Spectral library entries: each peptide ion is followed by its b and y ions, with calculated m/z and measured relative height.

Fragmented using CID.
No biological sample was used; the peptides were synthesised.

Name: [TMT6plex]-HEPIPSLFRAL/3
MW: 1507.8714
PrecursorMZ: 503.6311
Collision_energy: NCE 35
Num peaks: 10
297.166 140 b3 2+
353.716 360 y6 2+
367.229 10 b1
402.242 999 y7 2+
445.750 10 b6 2+
496.272 20 b2
593.324 10 b3
619.393 20 y5
706.409 400 b4
803.461 220 b5

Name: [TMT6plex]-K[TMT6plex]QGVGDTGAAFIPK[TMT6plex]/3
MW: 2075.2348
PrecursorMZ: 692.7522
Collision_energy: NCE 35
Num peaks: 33
294.218 10 b1 2+
376.276 140 y1
386.758 30 b3 2+
436.292 20 b4 2+
464.803 20 b5 2+
466.792 10 y7 2+
473.328 929 y2
522.316 769 b6 2+
572.840 120 b7 2+
574.829 20 y9 2+
586.413 150 y3
587.428 70 b1
601.351 170 b8 2+
603.340 20 y10 2+
636.869 500 b9 2+
652.874 20 y11 2+
672.388 779 b10 2+
681.385 50 y12 2+
715.487 20 b2
733.481 200 y4
745.922 999 b11 2+
772.508 40 b3
802.464 799 b12 2+
804.518 120 y5
850.990 40 b13 2+
871.577 30 b4
875.555 30 y6
928.598 20 b5
932.577 50 y7
1033.624 120 y8
1043.625 20 b6
1205.673 10 y10
1490.837 10 b11

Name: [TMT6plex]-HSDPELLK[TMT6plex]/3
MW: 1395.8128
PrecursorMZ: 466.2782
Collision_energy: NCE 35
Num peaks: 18
227.634 40 b2 2+
245.184 30 y2 2+
285.148 70 b3 2+
301.726 70 y3 2+
333.674 30 b4 2+
367.229 20 b1
376.276 649 y1
398.195 609 b5 2+
414.773 490 y5 2+
454.737 999 b6 2+
489.360 589 y2
511.279 440 b7 2+
569.288 430 b3
602.444 180 y3
731.486 10 y4
795.383 80 b5
828.539 10 y5
908.468 40 b6

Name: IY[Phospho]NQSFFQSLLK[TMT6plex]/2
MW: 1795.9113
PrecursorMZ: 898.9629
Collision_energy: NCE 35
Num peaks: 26
357.121 150 b2
376.276 999 y1
471.164 130 b3
482.805 10 y6 2+
489.360 579 y2
556.339 40 y7 2+
599.223 210 b4
599.855 120 y8 2+
602.444 260 y3
663.885 20 y9 2+
686.255 260 b5
689.476 639 y4
720.906 150 y10 2+
817.534 519 y5
833.323 360 b6
842.421 330 y11 2+
964.603 819 y6
980.391 160 b7
1108.450 270 b8
1111.671 340 y7
1195.482 120 b9
1198.703 350 y8
1308.566 160 b10
1326.762 150 y9
1421.650 300 b11
1440.805 140 y10

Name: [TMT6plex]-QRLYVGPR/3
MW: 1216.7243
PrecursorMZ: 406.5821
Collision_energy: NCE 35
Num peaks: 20
136.589 128 y2 2+
175.119 346 y1
214.634 51 y4 2+
257.669 384 b2 2+
272.172 90 y2
296.166 26 y5 2+
314.211 115 b3 2+
329.193 525 y3
352.708 77 y6 2+
358.229 205 b1
395.742 577 b4 2+
428.262 423 y4
430.759 243 y7 2+
445.276 230 b5 2+
473.787 999 b6 2+
514.330 102 b2
522.314 423 b7 2+
591.325 205 y5
704.409 128 y6
790.477 13 b4

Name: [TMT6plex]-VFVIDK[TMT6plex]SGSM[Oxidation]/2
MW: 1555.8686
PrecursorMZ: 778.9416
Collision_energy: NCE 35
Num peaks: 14
329.239 250 b1
476.307 250 b2
575.375 333 b3
580.876 250 b6 2+
624.392 250 b7 2+
652.903 166 b8 2+
688.460 250 b4
696.419 333 b9 2+
754.397 500 y5
803.486 999 b5
869.424 166 y6
982.508 166 y7
1081.576 83 y8
1228.645 250 y9

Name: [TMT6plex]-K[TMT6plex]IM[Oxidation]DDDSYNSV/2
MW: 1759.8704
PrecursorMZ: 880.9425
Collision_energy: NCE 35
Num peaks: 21
319.161 10 y3
482.225 200 y4
539.304 420 b5 2+
569.257 40 y5
587.428 170 b1
596.818 919 b6 2+
640.334 150 b7 2+
684.284 20 y6
700.512 70 b2
721.866 220 b8 2+
778.887 999 b9 2+
799.310 120 y7
822.403 719 b10 2+
847.548 80 b3
914.337 10 y8
962.575 150 b4
1077.601 80 b5
1174.457 20 y10
1192.628 120 b6
1279.660 30 b7
1442.724 50 b8

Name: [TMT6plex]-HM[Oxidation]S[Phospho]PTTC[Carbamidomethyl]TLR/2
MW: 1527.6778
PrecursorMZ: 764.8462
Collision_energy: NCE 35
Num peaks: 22
288.203 20 y2
325.668 10 y5 2+
367.229 130 b1
376.192 40 y6 2+
389.251 20 y3
424.718 30 y7 2+
440.185 20 b5 2+
508.218 10 y8 2+
514.265 50 b2
549.281 160 y4
570.724 20 b7 2+
581.735 60 y9 2+
621.248 50 b8 2+
650.329 150 y5
677.790 80 b9 2+
681.263 20 b3
751.377 30 y6
848.429 999 y7
1015.428 40 y8
1162.463 30 y9
1241.489 20 b8
1354.573 20 b9

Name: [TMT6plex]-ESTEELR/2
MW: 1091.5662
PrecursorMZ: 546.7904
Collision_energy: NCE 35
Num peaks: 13
175.119 210 y1
273.648 10 y4 2+
288.203 500 y2
324.172 10 y5 2+
359.213 150 b1
367.688 100 y6 2+
417.246 290 y3
446.245 90 b2
647.336 60 y5
676.335 490 b4
734.368 200 y6
805.378 999 b5
918.462 370 b6